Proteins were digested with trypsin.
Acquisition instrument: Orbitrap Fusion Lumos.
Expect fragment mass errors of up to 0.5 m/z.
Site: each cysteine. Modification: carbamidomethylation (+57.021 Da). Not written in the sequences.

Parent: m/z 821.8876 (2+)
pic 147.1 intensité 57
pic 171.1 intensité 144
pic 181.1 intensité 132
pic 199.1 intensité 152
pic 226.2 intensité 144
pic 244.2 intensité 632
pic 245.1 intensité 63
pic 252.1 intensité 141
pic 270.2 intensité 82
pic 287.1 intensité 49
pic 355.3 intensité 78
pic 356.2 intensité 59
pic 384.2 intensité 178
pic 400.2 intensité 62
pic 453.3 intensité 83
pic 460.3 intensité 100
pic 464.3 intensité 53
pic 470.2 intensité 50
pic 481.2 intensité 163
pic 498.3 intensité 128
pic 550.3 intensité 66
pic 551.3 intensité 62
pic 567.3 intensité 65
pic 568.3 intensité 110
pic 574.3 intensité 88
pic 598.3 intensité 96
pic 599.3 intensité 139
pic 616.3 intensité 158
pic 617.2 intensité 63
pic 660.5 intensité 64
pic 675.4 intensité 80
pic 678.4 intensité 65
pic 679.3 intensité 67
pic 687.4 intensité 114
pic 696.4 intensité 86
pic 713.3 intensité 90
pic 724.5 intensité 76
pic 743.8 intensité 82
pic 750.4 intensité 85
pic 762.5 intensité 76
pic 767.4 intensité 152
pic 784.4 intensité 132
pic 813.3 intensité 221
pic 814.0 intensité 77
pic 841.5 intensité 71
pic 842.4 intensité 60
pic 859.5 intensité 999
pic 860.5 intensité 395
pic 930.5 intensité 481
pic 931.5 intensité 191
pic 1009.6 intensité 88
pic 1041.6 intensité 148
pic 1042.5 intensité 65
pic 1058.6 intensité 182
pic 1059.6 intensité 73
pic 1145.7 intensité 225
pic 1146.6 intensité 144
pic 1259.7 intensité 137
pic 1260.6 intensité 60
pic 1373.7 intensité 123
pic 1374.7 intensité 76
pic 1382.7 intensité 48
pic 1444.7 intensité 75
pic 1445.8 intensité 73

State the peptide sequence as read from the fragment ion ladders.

The uncharged mass of the precursor at m/z 821.8876 (2+) is 1641.761 Da.

Beginning at water plus a proton (19.018), read the y ions from the C-terminus:
y1 147.1: +128.1 = K/Q
y2 244.2: +97.1 = P
y4 460.3: +216.1 = a gap that could be D + T, or E + S
y5 574.3: +114.0 = N
y6 675.4: +101.1 = T
y7 762.5: +87.1 = S
y8 859.5: +97.0 = P
y9 930.5: +71.0 = A
y10 1058.6: +128.1 = K/Q
y11 1145.7: +87.1 = S
y12 1259.7: +114.0 = N
y13 1373.7: +114.0 = N
y14 1444.7: +71.0 = A
Subtract the last y ion from the whole peptide (MH+): 198.1 = a gap that could be P + T, or V + V

b fragments, read from the N-terminus, starting with one proton (1.007):
b2 199.1: +198.1 = a gap that could be P + T, or V + V
b3 270.2: +71.1 = A
b4 384.2: +114.0 = N
b5 498.3: +114.1 = N
b7 713.3: +215.0 = a gap that could be K/Q + S, or N + T
b8 784.4: +71.1 = A

Combined: {198.1}ANNS(K/Q)APSTN{216.1}P(K/Q). These steps give only the mass of each gap.

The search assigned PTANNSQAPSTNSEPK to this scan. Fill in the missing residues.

198.1: PT, 198.100 by calculation
216.1: SE, 216.075 by calculation
Total: 1641.759 Da calculated, 1641.761 Da from the precursor.

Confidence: firm, 99%
Annotation: y1 = 147.1, a2 = 171.1, b2-H2O = 181.1, b2 = 199.1, y2-H2O = 226.2, y2 = 244.2, b3-H2O = 252.1, b3 = 270.2, y3-H2O = 355.3, b4 = 384.2, y4 = 460.3, a5 = 470.2, b5-NH3 = 481.2, b5 = 498.3, b6-H2O = 567.3, b6-NH3 = 568.3, y5 = 574.3, y6 = 675.4, y13-H2O++ = 678.4, y13++ = 687.4, b7-NH3 = 696.4, b7 = 713.3, y7 = 762.5, b8-NH3 = 767.4, b8 = 784.4, p-H2O++ = 813.3, y8-H2O = 841.5, y8 = 859.5, y8 isotope = 860.5, y9 = 930.5, y9 isotope = 931.5, y10-NH3 or a11 = 1041.6, y10 = 1058.6, y10 isotope = 1059.6, y11 = 1145.7, y11 isotope = 1146.6, y12 = 1259.7, y12 isotope = 1260.6, y13 = 1373.7, y13 isotope = 1374.7, b14-NH3 = 1382.7, y14 = 1444.7, y14 isotope = 1445.8